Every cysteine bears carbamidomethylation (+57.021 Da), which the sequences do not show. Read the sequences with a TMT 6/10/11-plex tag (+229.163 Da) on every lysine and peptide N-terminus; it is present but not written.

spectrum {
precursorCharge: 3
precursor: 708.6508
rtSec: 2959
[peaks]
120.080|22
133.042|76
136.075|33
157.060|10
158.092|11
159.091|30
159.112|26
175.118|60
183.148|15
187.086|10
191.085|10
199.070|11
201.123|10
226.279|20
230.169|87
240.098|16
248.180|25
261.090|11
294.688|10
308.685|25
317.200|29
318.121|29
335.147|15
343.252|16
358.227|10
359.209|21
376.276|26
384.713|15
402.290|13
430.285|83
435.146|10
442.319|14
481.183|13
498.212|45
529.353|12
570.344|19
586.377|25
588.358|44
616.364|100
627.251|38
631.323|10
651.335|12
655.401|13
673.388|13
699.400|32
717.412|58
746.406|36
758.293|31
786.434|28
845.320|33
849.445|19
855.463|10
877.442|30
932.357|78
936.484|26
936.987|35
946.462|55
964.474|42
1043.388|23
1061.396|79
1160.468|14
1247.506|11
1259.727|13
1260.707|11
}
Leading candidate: SLWTCSVESSMEYCR (0.99)
PTMs: only the fixed ones; Chemical formula: C86[13C]4H139N22[15N]O30S3; Theoretical neutral mass: 2122.9325 Da; Precursor error: -0.9 ppm; Explained intensity: 67%; Bonds covered: 14 of 14; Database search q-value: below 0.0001; Species: Homo sapiens; Observed mass: 2122.931 Da
Peaks accounted for: [(133.042, "imm. C(cam)"), (136.075, "imm. Y"), (158.092, "y(1)-NH3"), (159.091, "imm. W"), (175.118, "y(1)"), (230.169, "cleaved tag"), (261.090, "internal ME"), (317.200, "b(1)"), (318.121, "y(2)-NH3"), (335.147, "y(2)"), (402.290, "a(2)"), (430.285, "b(2)"), (481.183, "y(3)-NH3"), (498.212, "y(3)"), (616.364, "b(3)"), (627.251, "y(4)"), (699.400, "b(4)-H2O"), (717.412, "b(4)"), (758.293, "y(5)"), (845.320, "y(6)"), (849.445, "a(5)"), (877.442, "b(5)"), (932.357, "y(7)"), (936.484, "a(6)"), (946.462, "b(6)-H2O"), (964.474, "b(6)"), (1043.388, "y(8)-H2O"), (1061.396, "y(8)"), (1160.468, "y(9)"), (1247.506, "y(10)")]

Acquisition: Organism: Homo sapiens. The proteins were cleaved with trypsin. MS2 spectra: HCD, acquired on Orbitrap Fusion.